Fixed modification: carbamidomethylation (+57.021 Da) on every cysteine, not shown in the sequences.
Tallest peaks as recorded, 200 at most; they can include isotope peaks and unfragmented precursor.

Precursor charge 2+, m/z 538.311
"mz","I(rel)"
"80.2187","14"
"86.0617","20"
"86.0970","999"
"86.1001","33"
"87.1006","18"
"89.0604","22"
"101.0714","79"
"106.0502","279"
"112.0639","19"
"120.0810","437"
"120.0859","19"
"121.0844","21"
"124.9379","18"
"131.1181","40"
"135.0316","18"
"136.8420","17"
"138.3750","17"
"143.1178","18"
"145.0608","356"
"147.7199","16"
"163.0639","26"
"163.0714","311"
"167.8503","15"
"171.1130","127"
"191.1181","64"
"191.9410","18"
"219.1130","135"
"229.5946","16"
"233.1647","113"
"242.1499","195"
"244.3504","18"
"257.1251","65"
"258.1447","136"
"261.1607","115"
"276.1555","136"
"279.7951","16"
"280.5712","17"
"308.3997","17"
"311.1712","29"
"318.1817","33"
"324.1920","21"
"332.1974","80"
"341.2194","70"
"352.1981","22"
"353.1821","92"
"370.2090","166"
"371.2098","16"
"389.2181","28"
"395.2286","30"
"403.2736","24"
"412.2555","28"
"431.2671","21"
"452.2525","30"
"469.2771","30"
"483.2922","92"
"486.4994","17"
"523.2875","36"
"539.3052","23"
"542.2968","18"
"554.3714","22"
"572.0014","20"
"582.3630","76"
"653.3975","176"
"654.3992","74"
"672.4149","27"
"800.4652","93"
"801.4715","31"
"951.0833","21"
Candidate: LQQLVAFLGS, probability 0.99
Modifications: none | Chemical formula: C50H82N12O14 | Monoisotopic mass: 1074.6073 Da | Share of listed intensity explained: 87% | Protein match: Anthranilate phosphoribosyltransferase (trpD, P73617) | Taxon: Synechocystis sp. | Measured neutral mass: 1074.607 Da | Order not fixed by the main ion series: L1-Q2
Matched peaks:
* 106.05 = y1
* 163.07 = y2
* 276.16 = y3
* 242.15 = b2
* 370.21 = b3
* 483.29 = b4
* 582.36 = b5
* 653.40 = b6
* 800.47 = b7
* 145.06 = y2-18
* 258.14 = y3-18
* 352.20 = b3-18
* 353.18 = b3-17
* 143.12 = VA-28 internal
* 171.11 = VA internal
* 191.12 = AF-28 internal
* 219.11 = AF internal
* 233.16 = FL-28 internal
* 257.13 = QQ internal
* 261.16 = FL internal
* 318.18 = VAF internal
* 332.20 = AFL internal
* 341.22 = QLV internal
* 389.22 = AFLG internal
* 412.26 = QLVA internal
* 431.27 = LVAF internal
* 469.28 = QQLV internal
* 86.10 = imm(L/I)
* 101.07 = imm(Q)
* 120.08 = imm(F)
* 87.10 = imm(L/I) M+1
* 121.08 = imm(F) M+1
* 371.21 = b3 M+1
* 654.40 = b6 M+1
* 801.47 = b7 M+1

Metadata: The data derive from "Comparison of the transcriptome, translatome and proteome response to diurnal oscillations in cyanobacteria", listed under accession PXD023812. The sample was taken from Synechocystis sp. PCC 6803 substr. GT-I. Recorded for this sample: strain: PCC 6803 substrain GT-I; material: cells; medium: BG-11; setting: turbidostat photobioreactor, artificial day-night light regime, 7% CO2. Digestion protease: trypsin. MS2 spectra: HCD, acquired on Q Exactive HF.